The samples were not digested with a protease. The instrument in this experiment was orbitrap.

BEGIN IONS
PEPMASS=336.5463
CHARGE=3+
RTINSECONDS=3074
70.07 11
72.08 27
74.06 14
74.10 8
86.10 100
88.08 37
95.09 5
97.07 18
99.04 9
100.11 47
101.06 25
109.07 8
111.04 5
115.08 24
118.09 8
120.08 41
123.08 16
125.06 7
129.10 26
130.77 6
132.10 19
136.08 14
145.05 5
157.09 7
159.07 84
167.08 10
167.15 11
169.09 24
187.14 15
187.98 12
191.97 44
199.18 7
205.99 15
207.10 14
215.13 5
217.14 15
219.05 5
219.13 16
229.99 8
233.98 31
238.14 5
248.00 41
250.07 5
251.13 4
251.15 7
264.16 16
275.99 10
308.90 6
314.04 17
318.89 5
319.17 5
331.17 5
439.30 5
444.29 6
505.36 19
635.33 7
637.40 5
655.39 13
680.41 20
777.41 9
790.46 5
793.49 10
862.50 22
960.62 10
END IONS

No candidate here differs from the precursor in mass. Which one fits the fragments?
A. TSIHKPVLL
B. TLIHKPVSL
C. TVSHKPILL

TLIHKPVSL, labeled B.

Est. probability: 0.95
Fragment matches: 132.10 (y1); 219.13 (y2); 680.41 (y6); 793.49 (y7); 74.06 (a1); 187.14 (a2); 70.07 (imm(P)); 72.08 (imm(V)); 86.10 (imm(L/I))